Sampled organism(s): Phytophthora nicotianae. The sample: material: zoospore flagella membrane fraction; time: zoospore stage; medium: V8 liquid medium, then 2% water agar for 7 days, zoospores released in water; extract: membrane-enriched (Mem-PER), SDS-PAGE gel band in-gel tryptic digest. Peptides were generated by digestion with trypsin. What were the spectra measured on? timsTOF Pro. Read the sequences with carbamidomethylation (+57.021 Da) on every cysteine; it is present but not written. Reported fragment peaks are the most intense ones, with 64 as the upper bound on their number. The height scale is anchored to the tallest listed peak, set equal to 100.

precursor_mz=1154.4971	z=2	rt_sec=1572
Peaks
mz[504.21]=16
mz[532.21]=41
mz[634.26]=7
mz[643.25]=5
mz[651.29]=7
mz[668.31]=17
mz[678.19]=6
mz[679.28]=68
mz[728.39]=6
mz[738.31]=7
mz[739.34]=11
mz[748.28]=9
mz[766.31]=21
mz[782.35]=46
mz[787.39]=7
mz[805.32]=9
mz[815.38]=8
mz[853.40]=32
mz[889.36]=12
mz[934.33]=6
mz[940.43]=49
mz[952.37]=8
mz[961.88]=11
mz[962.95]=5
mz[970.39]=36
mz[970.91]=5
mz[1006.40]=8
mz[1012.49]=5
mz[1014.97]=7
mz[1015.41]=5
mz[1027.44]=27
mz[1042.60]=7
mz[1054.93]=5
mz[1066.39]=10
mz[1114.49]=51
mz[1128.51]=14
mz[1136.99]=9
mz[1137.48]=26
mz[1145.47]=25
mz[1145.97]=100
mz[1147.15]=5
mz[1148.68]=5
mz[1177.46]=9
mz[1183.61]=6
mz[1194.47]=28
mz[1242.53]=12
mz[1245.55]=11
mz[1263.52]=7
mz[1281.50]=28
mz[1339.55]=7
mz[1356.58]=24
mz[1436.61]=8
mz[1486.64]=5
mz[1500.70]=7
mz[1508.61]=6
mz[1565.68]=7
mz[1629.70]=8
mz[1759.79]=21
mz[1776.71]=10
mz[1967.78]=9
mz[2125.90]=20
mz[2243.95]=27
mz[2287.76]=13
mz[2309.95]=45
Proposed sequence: (pyro)-QAADYFSGENQSSSANNM(ox)M(ox)LK [90%]
Mods: cyclisation to pyroglutamate on the N-terminus, oxidation on M18 and oxidation on M19; Formula: C94H142N26O38S2; Error: +16.3 ppm
Assignments:
- 504.21: a5
- 532.21: b5
- 651.29: y5-17
- 668.31: y5
- 679.28: b6
- 738.31: a7
- 748.28: b7-18
- 766.31: b7
- 782.35: y6
- 805.32: b8-18
- 853.40: y7
- 940.43: y8
- 952.37: b9
- 961.88: y17-17^2
- 970.39: y17^2
- 1027.44: y9
- 1054.93: y19-17^2
- 1066.39: b10
- 1114.49: y10
- 1145.47: precursor-18^2
- 1145.97: precursor-17^2
- 1177.46: b11-17
- 1194.47: b11
- 1242.53: y11
- 1281.50: b12
- 1339.55: y12-17
- 1356.58: y12
- 1508.61: b15-18
- 1629.70: y15
- 2125.90: y19